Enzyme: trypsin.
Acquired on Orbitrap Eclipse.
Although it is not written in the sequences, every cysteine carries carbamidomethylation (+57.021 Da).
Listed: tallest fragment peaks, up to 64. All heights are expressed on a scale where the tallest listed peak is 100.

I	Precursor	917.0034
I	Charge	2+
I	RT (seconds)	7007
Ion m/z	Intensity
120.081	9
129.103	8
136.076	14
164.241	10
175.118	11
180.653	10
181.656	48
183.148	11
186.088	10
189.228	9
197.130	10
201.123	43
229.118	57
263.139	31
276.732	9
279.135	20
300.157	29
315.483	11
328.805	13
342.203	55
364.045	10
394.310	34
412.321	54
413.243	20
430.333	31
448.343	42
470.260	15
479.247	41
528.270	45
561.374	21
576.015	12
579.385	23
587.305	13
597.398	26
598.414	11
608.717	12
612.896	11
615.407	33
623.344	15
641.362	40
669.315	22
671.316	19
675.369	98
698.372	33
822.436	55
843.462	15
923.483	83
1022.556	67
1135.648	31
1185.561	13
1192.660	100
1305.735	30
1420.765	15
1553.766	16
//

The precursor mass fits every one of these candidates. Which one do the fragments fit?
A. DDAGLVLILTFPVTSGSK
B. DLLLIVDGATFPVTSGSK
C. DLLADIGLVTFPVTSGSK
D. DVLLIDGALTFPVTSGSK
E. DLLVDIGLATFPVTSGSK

C, i.e. DLLADIGLVTFPVTSGSK. Count the b and y ions that match: 4 for A, 6 for B, 15 for C, 4 for D and 6 for E.

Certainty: 99%
Labelled peaks: 120.081 F immonium; 129.103 y1-H2O; 197.130 int PV; 201.123 a2; 229.118 b2; 300.157 int LAD; 342.203 b3; 413.243 b4; 479.247 y5; 528.270 b5; 623.344 b6-H2O; 641.362 b6; 675.369 y7; 698.372 b7; 822.436 y8; 923.483 y9; 1022.556 y10; 1135.648 y11; 1192.660 y12; 1305.735 y13; 1420.765 y14